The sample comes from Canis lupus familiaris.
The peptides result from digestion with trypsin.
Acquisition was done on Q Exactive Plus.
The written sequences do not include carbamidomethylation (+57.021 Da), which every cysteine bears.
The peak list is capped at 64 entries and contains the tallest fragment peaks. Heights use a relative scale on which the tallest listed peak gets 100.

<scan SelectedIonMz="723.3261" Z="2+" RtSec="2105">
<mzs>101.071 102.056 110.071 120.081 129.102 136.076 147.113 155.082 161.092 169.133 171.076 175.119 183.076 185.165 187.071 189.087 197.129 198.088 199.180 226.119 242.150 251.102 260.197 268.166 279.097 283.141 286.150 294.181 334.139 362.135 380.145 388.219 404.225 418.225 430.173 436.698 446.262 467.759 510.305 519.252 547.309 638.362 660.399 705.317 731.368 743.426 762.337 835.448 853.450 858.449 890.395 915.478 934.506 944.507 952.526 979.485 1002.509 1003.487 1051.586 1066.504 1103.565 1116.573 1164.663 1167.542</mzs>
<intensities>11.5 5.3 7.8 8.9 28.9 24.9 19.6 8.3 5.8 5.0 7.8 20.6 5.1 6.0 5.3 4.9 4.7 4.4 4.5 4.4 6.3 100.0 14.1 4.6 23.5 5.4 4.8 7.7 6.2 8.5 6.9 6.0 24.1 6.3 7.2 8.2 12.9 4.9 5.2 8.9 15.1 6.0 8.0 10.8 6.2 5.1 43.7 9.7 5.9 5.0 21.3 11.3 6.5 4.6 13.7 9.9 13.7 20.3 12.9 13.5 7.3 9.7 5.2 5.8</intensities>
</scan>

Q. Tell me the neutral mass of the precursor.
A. Neutral mass = 2 × (m/z − 1.00728) = 1444.638 Da.

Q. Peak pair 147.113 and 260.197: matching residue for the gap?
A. Taking the difference yields 113.084, in agreement with leucine or isoleucine (L/I), residue mass 113.084.

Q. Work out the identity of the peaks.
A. 251.102 is a2, 129.102 is y1-H2O, 136.076 is Y immonium, 279.097 is b2, 147.113 is y1, 547.309 is y5, 260.197 is y2, 1002.509 is y10-CH4SO, 1066.504 is y10, 446.262 is y4, 915.478 is y9-CH4SO, 979.485 is y9, 362.135 is b3-H2O, 660.399 is y6, 1103.565 is y11-CH4SO, 380.145 is b3, 102.056 is E immonium, 743.426 is y7-CH4SO

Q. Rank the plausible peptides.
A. DYTSGDM(+15.99)LTGELK (firm)

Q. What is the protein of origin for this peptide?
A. Tryptophan--tRNA ligase, cytoplasmic (WARS1, A0A8C0MJL8), residues 424 to 436.

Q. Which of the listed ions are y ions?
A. y1, y2, y4, y5, y6, y9 and y10.

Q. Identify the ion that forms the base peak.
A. The m/z 251.102 peak is a2, meaning the first 2 residues (DY), charge 1+, minus CO.